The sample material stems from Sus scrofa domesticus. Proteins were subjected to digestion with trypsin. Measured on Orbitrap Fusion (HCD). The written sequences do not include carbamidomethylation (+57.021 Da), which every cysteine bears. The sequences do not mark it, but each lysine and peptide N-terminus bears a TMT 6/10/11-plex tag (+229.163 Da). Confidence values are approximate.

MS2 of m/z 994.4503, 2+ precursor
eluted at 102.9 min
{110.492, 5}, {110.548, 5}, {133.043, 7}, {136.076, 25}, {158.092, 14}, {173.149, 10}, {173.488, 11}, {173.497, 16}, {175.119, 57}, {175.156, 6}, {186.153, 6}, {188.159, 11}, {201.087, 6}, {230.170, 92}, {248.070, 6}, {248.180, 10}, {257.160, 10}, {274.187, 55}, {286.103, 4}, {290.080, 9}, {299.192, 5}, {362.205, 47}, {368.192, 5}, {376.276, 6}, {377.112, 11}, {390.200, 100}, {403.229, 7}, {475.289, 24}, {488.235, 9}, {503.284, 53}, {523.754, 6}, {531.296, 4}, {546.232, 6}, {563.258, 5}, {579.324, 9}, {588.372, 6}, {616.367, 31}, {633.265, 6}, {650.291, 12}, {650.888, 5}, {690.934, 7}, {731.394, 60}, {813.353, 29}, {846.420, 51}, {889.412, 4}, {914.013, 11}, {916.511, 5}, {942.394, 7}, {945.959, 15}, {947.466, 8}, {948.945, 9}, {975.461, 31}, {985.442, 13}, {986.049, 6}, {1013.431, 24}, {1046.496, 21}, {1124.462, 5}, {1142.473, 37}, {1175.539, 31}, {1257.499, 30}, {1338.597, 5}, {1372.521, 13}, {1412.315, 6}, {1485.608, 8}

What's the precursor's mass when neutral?
M = (m/z − 1.00728) × 2 = 1986.886 Da.

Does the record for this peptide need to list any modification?
No modifications to list.

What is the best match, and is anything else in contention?
CLLDDEAEYSCEVR
Confidence in the match: very strong
Not ruled out: none

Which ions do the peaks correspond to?
390.200,b(1)
230.170,tag ion
731.394,b(4)
175.119,y(1)
274.187,y(2)
503.284,b(2)
846.420,b(5)
362.205,a(1)
1142.473,y(9)
1175.539,b(8)
616.367,b(3)
975.461,b(6)
1257.499,y(10)
813.353,y(6)
136.076,Imm-Y
475.289,a(2)
1013.431,y(8)
1046.496,b(7)
158.092,y(1)-NH3
1372.521,y(11)
985.442,precursor-H2O++
650.291,y(5)
377.112,int(SCE)
257.160,y(2)-NH3
290.080,int(CE)
947.466,a(6)
1485.608,y(12)
942.394,y(7)
133.043,Imm-C(cam)
403.229,y(3)
546.232,y(4)-NH3
588.372,a(3)
248.070,int(SC)
201.087,int(EA)
633.265,y(5)-NH3
563.258,y(4)
1124.462,y(9)-H2O
1338.597,b(9)

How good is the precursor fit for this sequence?
m/z (calc) = 994.4506; error = -0.3 ppm.

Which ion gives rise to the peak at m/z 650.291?
The peak at m/z 650.291 belongs to y(5), i.e. the last 5 residues (SCEVR), charge 1+.

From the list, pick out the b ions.
b1, b2, b3, b4, b5, b6, b7, b8 and b9.

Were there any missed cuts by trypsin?
None.